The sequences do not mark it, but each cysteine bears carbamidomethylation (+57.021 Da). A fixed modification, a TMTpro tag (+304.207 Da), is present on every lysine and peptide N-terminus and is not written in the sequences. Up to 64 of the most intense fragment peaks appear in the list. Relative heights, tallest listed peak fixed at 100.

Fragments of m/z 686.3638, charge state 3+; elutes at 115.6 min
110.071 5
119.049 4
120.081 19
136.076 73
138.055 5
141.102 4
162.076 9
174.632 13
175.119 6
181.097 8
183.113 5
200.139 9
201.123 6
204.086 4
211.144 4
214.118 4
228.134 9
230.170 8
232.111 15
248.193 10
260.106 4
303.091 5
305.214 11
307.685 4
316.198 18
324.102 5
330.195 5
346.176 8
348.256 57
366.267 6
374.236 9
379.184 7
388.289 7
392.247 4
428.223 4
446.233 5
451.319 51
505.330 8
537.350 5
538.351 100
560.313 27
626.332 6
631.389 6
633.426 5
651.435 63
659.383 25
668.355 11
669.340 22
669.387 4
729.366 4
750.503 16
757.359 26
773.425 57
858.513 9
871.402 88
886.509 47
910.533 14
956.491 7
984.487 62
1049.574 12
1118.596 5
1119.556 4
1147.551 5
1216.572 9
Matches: {"S(ph)WVNLYCVLSK": "99%"}
Chemical formula: C79[13C]14H148N17[15N]4O26PS
Calculated monoisotopic mass: 2056.0714 Da
Precursor error: -0.9 ppm
Share of listed intensity explained: 70%
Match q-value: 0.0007
Neutral mass: 2056.070 Da
Residues the ladder does not order: S1-V3
Annotated peaks:
110.071 5 ?
119.049 4 ?
120.081 19 ?
136.076 73 Imm-Y
138.055 5 ?
141.102 4 ?
162.076 9 ?
174.632 13 ?
175.119 6 ?
181.097 8 ?
183.113 5 internal LS-H2O
200.139 9 internal NL-CO
201.123 6 internal LS
204.086 4 ?
211.144 4 ?
214.118 4 internal VN
228.134 9 internal NL
230.170 8 ?
232.111 15 internal CV-CO
248.193 10 ?
260.106 4 internal CV
303.091 5 ?
305.214 11 tag ion
307.685 4 ?
316.198 18 ?
324.102 5 internal YC
330.195 5 ?
346.176 8 ?
348.256 57 ?
366.267 6 ?
374.236 9 ?
379.184 7 ?
388.289 7 ?
392.247 4 ?
428.223 4 ?
446.233 5 ?
451.319 51 y1
505.330 8 ?
537.350 5 ?
538.351 100 y2
560.313 27 b2-H3PO4
626.332 6 ?
631.389 6 ?
633.426 5 y3-H2O
651.435 63 y3
659.383 25 b3-H3PO4
668.355 11 ?
669.340 22 ?
669.387 4 ?
729.366 4 a3
750.503 16 y4
757.359 26 b3
773.425 57 b4-H3PO4
858.513 9 ?
871.402 88 b4
886.509 47 b5-H3PO4
910.533 14 y5
956.491 7 a5
984.487 62 b5
1049.574 12 b6-H3PO4
1118.596 5 ?
1119.556 4 a6
1147.551 5 b6
1216.572 9 ?

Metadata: Sample origin: Rattus norvegicus. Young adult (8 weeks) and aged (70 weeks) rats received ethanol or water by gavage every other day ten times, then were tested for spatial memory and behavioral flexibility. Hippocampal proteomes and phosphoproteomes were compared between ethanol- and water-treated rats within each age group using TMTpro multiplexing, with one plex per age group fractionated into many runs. The sample: material: hippocampus; time: aged (70 weeks old at start); extract: phosphopeptide enrichment; tmt mix: ethanol gavage and water gavage rats; fraction: 5. Proteins were digested with trypsin. Data acquired on Q Exactive HF.